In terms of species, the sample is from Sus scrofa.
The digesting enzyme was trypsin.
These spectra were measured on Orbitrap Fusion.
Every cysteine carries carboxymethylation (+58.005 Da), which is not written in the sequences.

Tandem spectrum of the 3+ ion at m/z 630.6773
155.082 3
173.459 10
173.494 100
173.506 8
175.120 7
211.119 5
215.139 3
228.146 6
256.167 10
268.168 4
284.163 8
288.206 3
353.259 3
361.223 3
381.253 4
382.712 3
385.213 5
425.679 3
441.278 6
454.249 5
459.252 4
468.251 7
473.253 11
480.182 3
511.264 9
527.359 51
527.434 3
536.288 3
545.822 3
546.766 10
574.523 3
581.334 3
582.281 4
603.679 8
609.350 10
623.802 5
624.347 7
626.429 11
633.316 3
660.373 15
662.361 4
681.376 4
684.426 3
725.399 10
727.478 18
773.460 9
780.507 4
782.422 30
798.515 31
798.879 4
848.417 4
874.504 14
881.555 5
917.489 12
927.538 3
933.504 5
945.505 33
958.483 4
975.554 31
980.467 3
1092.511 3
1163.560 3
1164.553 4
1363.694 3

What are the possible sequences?
- ARPGEITGYM(ox)ATVPGLLK, 0.99

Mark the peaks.
y5 = 527.359, y6 +V = 626.429, y7 +T = 727.478, y8 +A = 798.515, b2 +AR = 228.146, b5 +PGE = 511.264, b6 +I = 624.347, b7 +T = 725.399, b8 +G = 782.422, b10²⁺ +YM(ox) = 546.766, b11 +A = 1163.560, b11²⁺ = 582.281, y8-H2O = 780.507, y9-CH4SO = 881.555, y9-H2O = 927.538, b2-NH3 = 211.119, b8-H2O²⁺ = 382.712, b12-H2O²⁺ = 623.802, prec-CH4SO³⁺ = 609.350, int. PGL = 268.168, int. PGLL = 381.253

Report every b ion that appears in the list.
b2, b5, b6, b7, b8, b10 and b11.

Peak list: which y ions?
y5, y6, y7 and y8.

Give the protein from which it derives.
Myeloid associated differentiation marker (MYADM, A0A8D1RZD6), residues 229 to 246.